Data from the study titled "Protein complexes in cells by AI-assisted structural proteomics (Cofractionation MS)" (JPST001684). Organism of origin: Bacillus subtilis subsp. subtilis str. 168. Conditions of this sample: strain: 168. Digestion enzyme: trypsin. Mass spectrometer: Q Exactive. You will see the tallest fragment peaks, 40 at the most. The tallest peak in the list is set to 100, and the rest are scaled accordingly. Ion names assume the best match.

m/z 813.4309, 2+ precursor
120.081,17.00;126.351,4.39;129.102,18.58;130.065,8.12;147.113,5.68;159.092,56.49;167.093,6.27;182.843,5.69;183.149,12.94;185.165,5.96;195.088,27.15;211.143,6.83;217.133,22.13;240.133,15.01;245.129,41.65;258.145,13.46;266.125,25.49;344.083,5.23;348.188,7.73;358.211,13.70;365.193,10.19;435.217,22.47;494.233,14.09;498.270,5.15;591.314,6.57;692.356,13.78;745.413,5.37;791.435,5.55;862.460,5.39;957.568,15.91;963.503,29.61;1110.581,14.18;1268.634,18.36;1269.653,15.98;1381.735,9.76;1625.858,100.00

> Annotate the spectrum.
147.113 (y1 +K); 348.188 (y4 +GSG); 435.217 (y5 +S); 591.314 (y7 +GV); 692.356 (y8 +T); 791.435 (y9 +V); 862.460 (y10 +A); 963.503 (y11 +T); 1110.581 (y12 +F); 1268.634 (y14 +GT); 1381.735 (y15 +L); 245.129 (b2 +FP); 358.211 (b3 +L); 129.102 (y1-H2O); 498.270 (b5-H2O); 217.133 (a2); 1625.858 (prec); 240.133 (int VTG-H2O); 258.145 (int VTG); 120.081 (Imm-F)

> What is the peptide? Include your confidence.
FPLGTFTAVTGVSGSGK (0.99)

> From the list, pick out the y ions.
y1, y4, y5, y7, y8, y9, y10, y11, y12, y14 and y15.

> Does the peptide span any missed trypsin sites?
No site was missed.

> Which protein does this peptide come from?
UvrABC system protein A (uvrA, O34863), residues 629 to 645.